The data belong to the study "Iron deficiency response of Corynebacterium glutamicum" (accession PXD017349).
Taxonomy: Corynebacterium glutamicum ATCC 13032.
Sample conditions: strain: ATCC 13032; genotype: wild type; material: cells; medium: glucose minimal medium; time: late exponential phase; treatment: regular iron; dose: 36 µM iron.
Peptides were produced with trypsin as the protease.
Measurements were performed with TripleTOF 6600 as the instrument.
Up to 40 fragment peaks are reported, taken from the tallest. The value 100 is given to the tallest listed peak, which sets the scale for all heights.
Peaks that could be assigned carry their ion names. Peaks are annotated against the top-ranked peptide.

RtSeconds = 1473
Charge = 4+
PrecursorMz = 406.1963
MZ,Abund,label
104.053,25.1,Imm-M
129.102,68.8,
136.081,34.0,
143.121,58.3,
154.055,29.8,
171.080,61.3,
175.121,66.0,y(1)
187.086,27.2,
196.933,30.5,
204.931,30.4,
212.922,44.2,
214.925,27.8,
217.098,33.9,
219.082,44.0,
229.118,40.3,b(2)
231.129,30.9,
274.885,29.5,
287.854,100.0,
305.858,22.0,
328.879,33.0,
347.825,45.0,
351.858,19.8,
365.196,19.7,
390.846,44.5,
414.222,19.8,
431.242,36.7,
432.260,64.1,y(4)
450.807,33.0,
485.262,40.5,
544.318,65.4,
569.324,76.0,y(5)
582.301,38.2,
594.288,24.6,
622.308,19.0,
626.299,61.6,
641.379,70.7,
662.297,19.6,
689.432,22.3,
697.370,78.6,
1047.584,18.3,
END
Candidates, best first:
#1 IDMSEYGEKHSVAR | 0.90
PTMs: none | Elemental formula: C68H108N20O24S | Share of listed intensity explained: 16% | Cleavages seen: 4 of 13 | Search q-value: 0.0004 | From protein: Chaperone protein ClpB (clpB, P53532) | Residues: 635-648 | Taxon: Corynebacterium glutamicum